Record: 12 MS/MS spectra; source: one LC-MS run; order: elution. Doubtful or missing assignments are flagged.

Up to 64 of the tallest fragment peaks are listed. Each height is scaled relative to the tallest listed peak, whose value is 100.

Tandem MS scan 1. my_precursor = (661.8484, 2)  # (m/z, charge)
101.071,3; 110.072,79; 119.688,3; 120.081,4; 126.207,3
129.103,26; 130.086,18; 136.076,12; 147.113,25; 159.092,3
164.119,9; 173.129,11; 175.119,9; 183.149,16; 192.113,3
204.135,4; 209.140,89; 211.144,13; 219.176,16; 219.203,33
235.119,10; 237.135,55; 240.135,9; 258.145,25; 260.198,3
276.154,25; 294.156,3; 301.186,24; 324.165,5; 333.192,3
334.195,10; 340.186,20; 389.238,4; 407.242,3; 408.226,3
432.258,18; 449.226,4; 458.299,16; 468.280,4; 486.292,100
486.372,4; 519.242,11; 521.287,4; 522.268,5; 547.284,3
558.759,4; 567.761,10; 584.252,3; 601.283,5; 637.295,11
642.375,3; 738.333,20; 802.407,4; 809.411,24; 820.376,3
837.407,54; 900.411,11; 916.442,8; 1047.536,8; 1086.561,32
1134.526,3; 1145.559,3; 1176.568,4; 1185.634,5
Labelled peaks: y4 486.292, a2 209.140, immonium H 110.072, b2 237.135, b8 837.407, y10 1086.561, y1-H2O 129.103, y2 276.154, y1 147.113, y2-H2O 258.145, a8 809.411, b7 738.333, int. PIE 340.186, y1-NH3 130.086, int. PI-CO 183.149, int. PI 211.144, b10 1047.536, y8 916.442, y11 1185.634, y4-H2O 468.280, b5 521.287, y7 802.407, y3 389.238, b11 1176.568, b8-NH3 820.376, y6 642.375, b3 294.156, b4 407.242
Interpretation: HVGLNC(+57.02)GVPIEK, probability 0.99
Modified residues: carbamidomethylation on C6; Molecular formula: C57H95N17O17S; Precursor mass error: +0.7 ppm; Cleavages seen: 11 of 11; Stretches of unproven order: none

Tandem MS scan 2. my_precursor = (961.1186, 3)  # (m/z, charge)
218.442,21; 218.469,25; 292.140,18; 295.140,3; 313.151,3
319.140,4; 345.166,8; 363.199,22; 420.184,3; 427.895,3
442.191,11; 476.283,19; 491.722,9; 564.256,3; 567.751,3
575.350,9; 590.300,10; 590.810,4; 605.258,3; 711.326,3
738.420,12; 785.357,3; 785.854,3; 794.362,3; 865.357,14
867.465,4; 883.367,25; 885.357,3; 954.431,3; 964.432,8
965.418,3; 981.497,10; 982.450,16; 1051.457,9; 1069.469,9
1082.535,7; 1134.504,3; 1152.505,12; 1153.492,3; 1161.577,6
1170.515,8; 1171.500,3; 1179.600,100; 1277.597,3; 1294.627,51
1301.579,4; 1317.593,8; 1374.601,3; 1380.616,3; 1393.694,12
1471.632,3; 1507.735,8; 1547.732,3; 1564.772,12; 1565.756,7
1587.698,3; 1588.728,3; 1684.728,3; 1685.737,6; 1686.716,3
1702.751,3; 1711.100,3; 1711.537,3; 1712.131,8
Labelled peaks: y10 1179.600, y11 1294.627, b8 883.367, y3 363.199, y4 476.283, b2 292.140, b9 982.450, b8-H2O 865.357, y12 1393.694, b11-H2O 1152.505, y14 1564.772, y6 738.420, b8 2+ 442.191, y8 981.497, y10 2+ 590.300, b9 2+ 491.722, b10-H2O 1051.457, b10 1069.469, y5 575.350, b11 1170.515, b9-H2O 964.432, b3-H2O 345.166, b12 1317.593, y13 1507.735, y9 1082.535, b16-NH3 1685.737, y10-H2O 1161.577, int. NFG 319.140, y7 867.465, b9-NH3 965.418, b11-NH3 1153.492, b15-NH3 2+ 785.854, b16 1702.751, b13 1374.601, y11-NH3 1277.597, b16-H2O 1684.728, b15 1587.698, int. PTN 313.151, b15 2+ 794.362, b6 711.326, int. PTN-H2O 295.140, b5 564.256, b15-H2O 2+ 785.357, int. PTNEY 605.258, y14-NH3 1547.732, b14-NH3 1471.632
Interpretation: H(+57.02)PASNFGDVSTFGNVDPTNEYVISTR, probability 0.70

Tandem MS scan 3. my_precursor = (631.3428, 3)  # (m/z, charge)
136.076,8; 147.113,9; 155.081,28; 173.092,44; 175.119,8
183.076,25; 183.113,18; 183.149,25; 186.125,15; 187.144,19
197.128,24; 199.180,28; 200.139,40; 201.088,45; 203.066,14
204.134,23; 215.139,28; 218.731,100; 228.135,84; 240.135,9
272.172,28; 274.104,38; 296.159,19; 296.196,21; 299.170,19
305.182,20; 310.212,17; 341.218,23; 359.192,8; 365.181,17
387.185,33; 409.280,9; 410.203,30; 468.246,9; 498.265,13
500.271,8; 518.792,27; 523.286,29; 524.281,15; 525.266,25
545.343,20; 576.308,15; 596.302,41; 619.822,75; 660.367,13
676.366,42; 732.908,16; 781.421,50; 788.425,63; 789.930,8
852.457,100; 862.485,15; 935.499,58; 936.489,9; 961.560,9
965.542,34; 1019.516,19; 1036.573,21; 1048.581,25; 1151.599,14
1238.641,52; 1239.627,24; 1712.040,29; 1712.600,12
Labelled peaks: y8 852.457, int. LN 228.135, y12 2+ 619.822, y12 1238.641, y7 781.421, b2 201.088, a2 173.092, y13 2+ 676.366, y6 596.302, int. LN-CO 200.139, int. SDA 274.104, y9 965.542, int. ISDA 387.185, b4-H2O 410.203, b5-H2O 523.286, y10 2+ 518.792, y5 525.266, b2-H2O 183.076, y2 204.134, int. LNL 341.218, y10 1036.573, y3 305.182, int. ALN 299.170, b3-H2O 296.159, y14 2+ 732.908, y2-H2O 186.125, y11 2+ 576.308, y11 1151.599, int. SD 203.066, y1 147.113, y4 468.246, y15 2+ 789.930, immonium Y 136.076
Interpretation: EALNLISDAIAK(+57.02)AGYTGK, probability 0.75

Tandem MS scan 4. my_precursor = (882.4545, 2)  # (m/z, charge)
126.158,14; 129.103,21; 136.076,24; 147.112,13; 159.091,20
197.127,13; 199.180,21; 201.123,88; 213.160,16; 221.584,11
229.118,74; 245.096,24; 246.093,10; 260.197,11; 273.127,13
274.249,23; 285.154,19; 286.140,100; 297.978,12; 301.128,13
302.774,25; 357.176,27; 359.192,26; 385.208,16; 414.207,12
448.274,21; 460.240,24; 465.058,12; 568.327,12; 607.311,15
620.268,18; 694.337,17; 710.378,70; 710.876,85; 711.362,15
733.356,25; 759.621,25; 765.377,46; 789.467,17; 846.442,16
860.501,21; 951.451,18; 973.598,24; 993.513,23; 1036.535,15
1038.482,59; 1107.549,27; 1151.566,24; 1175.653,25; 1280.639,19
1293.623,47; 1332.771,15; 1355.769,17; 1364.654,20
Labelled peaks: b3 286.140, a2 201.123, b2 229.118, y10 1293.623, y9 1107.549, int. DGLA 357.176, y3 359.192, y6 733.356, y4 460.240, y8 993.513, y1-H2O 129.103, y11 1364.654, immonium W 159.091, y5 620.268, y7 846.442, y1 147.112
Interpretation: LDGLAWNFILC(+57.02)TPDK as its M+1 isotope, probability 0.90
Modified residues: carbamidomethylation on C11; Molecular formula: C81H123N19O23S; Cleavages seen: 12 of 14; Stretches of unproven order: L1-D2, P13-D14

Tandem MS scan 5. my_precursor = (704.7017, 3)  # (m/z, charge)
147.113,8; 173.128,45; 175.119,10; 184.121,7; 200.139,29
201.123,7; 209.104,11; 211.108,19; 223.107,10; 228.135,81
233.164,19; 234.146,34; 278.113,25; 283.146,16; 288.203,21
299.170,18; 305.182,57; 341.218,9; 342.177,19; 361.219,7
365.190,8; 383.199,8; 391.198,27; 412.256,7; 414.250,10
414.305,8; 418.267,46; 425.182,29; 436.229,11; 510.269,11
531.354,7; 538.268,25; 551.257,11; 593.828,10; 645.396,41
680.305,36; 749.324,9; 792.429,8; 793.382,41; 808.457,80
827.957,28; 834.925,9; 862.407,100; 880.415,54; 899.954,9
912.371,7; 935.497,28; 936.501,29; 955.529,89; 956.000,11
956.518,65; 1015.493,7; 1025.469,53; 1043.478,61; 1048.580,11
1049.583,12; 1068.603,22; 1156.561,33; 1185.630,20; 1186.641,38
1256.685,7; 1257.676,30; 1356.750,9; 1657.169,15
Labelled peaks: b9-H2O 862.407, y8 955.529, b3 228.135, y7 808.457, b10 1043.478, y3 305.182, b9 880.415, b10-H2O 1025.469, y4 418.267, b8 793.382, y6 645.396, b7 680.305, y2 234.146, b11 1156.561, a3 200.139, int. FYN 425.182, int. YNI 391.198, int. LFYN 538.268, int. YN 278.113, y9 1068.603, int. AH 209.104, b6 551.257, b5 436.229, int. NII 341.218, y1 147.113, b4 365.190, int. NIIA 412.256, y4-NH3 2+ 201.123, y5 531.354
Interpretation: GVAHADELSYLFYNIIASK as its M+1 isotope, probability 0.99
Modified residues: none; Molecular formula: C98H147N23O29; Cleavages seen: 16 of 18; Stretches of unproven order: G1-A3

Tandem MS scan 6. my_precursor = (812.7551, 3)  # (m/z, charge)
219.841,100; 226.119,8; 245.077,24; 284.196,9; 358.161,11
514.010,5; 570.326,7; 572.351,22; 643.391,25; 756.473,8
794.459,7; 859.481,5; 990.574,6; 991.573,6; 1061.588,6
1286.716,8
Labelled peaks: y6 643.391, b2 245.077, y5 572.351, b3 358.161, y12 1286.716, y7 756.473, int. PQ 226.119, y9 iso1 991.573, y9 990.574
Interpretation: DELFSLEDSLPQASFIAGLNLR as its M+1 isotope, probability 0.90
Modified residues: none; Molecular formula: C109H171N27O36; Cleavages seen: 7 of 21; Stretches of unproven order: D1-E2, F4-L10, P11-A13, S14-F15, G18-R22

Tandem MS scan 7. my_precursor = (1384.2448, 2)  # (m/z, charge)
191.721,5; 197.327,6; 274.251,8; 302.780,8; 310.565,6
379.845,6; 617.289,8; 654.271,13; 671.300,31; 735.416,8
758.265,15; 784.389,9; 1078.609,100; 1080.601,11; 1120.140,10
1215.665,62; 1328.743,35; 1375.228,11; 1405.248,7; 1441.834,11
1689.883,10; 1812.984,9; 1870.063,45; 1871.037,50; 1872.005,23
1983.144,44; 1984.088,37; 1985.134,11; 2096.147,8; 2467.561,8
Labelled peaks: y9 1078.609, y10 1215.665, y17 1871.037, y18 1984.088, y11 1328.743, b7 671.300, b7-NH3 654.271, precursor-H2O 2+ 1375.228, y12 1441.834, y21 2+ 1120.140, b17 1689.883, b8 784.389, y6 735.416
Interpretation: NGEIDAAIIGGSN(+0.98)LLLHPFVTLQFAR, probability 0.80

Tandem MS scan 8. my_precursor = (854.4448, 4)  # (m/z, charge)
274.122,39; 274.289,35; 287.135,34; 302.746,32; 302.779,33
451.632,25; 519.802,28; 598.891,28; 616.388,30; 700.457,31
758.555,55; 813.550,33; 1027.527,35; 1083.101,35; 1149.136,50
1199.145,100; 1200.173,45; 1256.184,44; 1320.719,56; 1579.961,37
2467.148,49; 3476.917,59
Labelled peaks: y21 2+ 1199.145, y19 2+ 1083.101, b3 287.135, y7 813.550, y6 700.457
Interpretation: GQTSEDGVELTMATNHYGPFLLTHLLIDVLK as its M+2 isotope, probability 0.60

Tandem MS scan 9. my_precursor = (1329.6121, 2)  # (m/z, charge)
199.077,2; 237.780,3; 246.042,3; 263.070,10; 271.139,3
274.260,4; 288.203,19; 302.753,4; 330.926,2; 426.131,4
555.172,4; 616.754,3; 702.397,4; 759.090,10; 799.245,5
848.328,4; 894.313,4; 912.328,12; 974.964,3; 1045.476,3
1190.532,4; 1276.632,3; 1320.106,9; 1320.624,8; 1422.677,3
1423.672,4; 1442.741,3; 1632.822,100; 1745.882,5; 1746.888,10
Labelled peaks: y13 1632.822, y2 288.203, b7 912.328, y14 iso1 1746.888, b2 263.070, precursor-H2O 2+ 1320.106, precursor-NH3 2+ 1320.624, b6 799.245, y14 1745.882, b3 426.131, b7-CH4SO 848.328, b4 555.172, y11 iso1 1423.672, b7-H2O 894.313, y5 702.397, y11 1422.677
Interpretation: DM(+15.99)YEDELIPLFENC(+57.02)GIIWDLR as its M+1 isotope, probability 0.90
Modified residues: oxidation on M2 and carbamidomethylation on C14; Molecular formula: C119H177N27O38S2; Cleavages seen: 9 of 20; Stretches of unproven order: D1-M2, D5-E6, P9-L10, F11-I16, I17-D19, L20-R21

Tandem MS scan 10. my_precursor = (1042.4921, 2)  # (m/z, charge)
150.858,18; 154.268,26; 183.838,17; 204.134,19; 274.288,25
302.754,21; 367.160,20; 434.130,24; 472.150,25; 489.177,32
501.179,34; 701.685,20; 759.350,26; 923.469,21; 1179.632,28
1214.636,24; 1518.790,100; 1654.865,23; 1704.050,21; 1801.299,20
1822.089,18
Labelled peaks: y14 1518.790, b5-CH4SO 501.179, y11 1179.632, b4 434.130, y2 204.134
Interpretation: M(+15.99)GNDMPEISEMLTSLLTGK as its M+1 isotope, probability 0.55; else MGNDM(+15.99)PEISEMLTSLLTGK as its M+1 isotope, probability 0.05
Localization is not certain.

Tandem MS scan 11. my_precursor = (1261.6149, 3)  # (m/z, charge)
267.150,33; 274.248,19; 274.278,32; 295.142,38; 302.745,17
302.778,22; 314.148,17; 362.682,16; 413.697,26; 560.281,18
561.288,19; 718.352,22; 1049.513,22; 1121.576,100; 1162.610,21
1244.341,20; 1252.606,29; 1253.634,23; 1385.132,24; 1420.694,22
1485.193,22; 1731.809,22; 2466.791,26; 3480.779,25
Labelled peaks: y10 1121.576, y11 1252.606, b15-H2O 1731.809, b12 1420.694, b9 1049.513, b10 1162.610, y10 2+ 561.288
Interpretation: SLYSQLDELLEEQ(+0.98)TVVASSTSTFMPSLYSEGLQK as its M+1 isotope, probability 0.45; else SLYSQLDELLEEQTVVASSTSTFMPSLYSEGLQK as its M+2 isotope, probability 0.15
A deamidated peptide is hard to tell from a heavier isotope of the unmodified one.

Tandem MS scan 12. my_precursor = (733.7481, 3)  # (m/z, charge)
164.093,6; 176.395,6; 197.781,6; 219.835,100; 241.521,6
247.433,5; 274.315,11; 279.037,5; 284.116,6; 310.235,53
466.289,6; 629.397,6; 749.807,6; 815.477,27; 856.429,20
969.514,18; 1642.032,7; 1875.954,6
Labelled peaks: y6 815.477, b7 856.429, b8 969.514, y5 629.397
Interpretation: HLVVYEDLLTTVWLEVLR as its M+1 isotope, probability 0.60

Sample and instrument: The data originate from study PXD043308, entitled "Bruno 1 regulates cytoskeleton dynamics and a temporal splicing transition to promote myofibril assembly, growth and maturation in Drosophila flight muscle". The sample was sourced from Drosophila melanogaster. Sample conditions: material: flight muscle. Proteolytic enzyme: trypsin. Instrument used: Q Exactive HF. Fragmentation used: HCD.